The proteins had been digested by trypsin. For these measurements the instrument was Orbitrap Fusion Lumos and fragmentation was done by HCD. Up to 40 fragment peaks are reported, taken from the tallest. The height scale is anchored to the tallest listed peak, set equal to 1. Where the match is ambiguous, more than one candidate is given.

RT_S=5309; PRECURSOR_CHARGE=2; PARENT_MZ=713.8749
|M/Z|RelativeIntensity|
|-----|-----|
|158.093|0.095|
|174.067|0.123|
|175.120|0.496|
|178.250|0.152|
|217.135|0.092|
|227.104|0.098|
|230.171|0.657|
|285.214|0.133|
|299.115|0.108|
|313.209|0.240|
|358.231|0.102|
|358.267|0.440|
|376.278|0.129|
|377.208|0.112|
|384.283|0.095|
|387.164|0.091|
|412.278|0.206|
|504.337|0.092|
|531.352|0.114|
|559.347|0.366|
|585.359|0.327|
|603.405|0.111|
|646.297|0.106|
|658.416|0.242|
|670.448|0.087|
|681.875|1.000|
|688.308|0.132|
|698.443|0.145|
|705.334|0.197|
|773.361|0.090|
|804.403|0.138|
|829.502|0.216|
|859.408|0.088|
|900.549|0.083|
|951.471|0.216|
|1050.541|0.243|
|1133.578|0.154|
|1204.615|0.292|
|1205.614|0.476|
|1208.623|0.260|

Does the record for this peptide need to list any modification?
Yes. Modification entry: a TMT 6/10/11-plex tag on the N-terminus and oxidation on M1.

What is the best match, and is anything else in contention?
[+229.1629]-M[+15.9949]VFVGPFNDR
Estimated confidence: secure

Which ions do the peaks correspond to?
y1	175.120
y6	705.334
y7	804.403
y8	951.471
y9	1050.541
b1	377.208
y1-NH3	158.093
y3-NH3	387.164
y6-NH3	688.308
b2-CH4SO	412.278
b3-CH4SO	559.347
b4-CH4SO	658.416
p-CH4SO++	681.875
intact tag	230.171